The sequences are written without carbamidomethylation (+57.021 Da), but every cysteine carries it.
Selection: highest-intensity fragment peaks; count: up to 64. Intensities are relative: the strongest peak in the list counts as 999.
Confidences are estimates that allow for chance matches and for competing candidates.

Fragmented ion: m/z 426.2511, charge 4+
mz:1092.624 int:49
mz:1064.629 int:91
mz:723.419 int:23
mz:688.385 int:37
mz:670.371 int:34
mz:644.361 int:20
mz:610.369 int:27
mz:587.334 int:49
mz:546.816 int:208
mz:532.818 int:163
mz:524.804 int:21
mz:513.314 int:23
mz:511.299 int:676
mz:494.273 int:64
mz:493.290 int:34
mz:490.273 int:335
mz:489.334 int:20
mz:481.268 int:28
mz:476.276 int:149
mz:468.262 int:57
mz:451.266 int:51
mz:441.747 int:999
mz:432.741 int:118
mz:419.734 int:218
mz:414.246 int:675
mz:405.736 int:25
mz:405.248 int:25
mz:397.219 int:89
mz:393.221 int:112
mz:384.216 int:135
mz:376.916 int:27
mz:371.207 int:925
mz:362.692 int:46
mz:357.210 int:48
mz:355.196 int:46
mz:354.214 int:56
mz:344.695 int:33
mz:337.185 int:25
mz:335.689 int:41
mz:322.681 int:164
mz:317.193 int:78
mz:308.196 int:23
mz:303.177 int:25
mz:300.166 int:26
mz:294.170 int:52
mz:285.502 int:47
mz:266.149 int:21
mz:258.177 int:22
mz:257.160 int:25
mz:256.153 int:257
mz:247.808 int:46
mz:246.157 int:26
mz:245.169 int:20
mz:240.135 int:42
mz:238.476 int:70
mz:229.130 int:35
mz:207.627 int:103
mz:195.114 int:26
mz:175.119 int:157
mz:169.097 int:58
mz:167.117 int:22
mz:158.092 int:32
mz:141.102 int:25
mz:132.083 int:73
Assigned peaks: y1+ at 175.119, y2+ at 246.157, y3+ at 317.193, y4+ at 414.246, y4++ at 207.627, y5+ at 511.299, y5++ at 256.153, y6+ at 610.369, b4+ at 587.334, b4++ at 294.170, b5+ at 688.385, b5++ at 344.695, b6++ at 393.221, b7++ at 441.747, b8++ at 490.273, b9+ at 1092.624, b9++ at 546.816, y1-NH3+ at 158.092, y2-NH3+ at 229.130, y3-NH3+ at 300.166, y4-NH3+ at 397.219, y5-NH3+ at 494.273, b5-H2O+ at 670.371, b5-H2O++ at 335.689, b6-H2O++ at 384.216, b7-H2O++ at 432.741, b8-H2O++ at 481.268, a9+ at 1064.629, internal PA-CO at 141.102, internal PP-CO at 167.117, internal PA at 169.097, internal PP at 195.114, internal PAA at 240.135, internal PPA at 266.149, internal PPL at 308.196, internal PPAA at 337.185, internal PPPL at 405.248
Hits:
* MR(+28.03)K(+28.03)DTPPPLVPPAAR: high
PTMs: dimethylation on R2 and dimethylation on K3
Formula: C77H132N22O19S
Error: -0.4 ppm
Matched intensity: 66%
Protein: Methylosome protein WDR77 (Wdr77, Q99J09)
Location: 1-15
Protein's organism: Mus musculus
Measured neutral mass: 1700.975 Da
Stretches of unproven order: M1-D4

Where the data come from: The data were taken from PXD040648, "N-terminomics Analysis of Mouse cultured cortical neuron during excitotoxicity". Source species: Mus musculus. Sample details: strain: C57BL/6; material: primary cortical neurons (embryonic, 7 days in vitro); medium: neurobasal medium with B27; extract: N-terminal peptide enrichment (TAILS); fraction: fraction 2. Peptides were produced with trypsin as the protease. Spectra from LTQ Orbitrap, fragmentation method HCD.